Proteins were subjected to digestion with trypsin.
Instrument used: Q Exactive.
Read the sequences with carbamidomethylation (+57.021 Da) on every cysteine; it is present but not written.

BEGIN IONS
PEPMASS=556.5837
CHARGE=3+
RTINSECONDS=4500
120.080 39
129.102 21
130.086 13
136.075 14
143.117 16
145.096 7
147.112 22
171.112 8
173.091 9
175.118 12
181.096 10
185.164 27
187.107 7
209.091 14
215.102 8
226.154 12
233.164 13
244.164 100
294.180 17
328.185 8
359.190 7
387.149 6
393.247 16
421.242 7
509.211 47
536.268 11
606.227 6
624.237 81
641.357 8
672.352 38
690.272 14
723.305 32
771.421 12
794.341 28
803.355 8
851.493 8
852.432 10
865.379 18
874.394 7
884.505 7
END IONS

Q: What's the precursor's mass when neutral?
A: 1666.729 Da, obtained as 3 × (m/z − 1.00728).

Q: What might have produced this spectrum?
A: ATQEEMLAAVDSCSR
Posterior probability: 99%

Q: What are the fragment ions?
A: 175.118 y1; 509.211 y4; 624.237 y5; 723.305 y6; 794.341 y7; 865.379 y8; 173.091 b2; 690.272 b6; 803.355 b7; 874.394 b8; 606.227 y5-H2O; 145.096 a2; 387.149 QEE internal
Probably mixed in: EPLVDVVDPK/2 at m/z 555.81, with 147.112 y1; 244.164 y2; 359.190 y3; 672.352 y6; 771.421 y7; 884.505 y8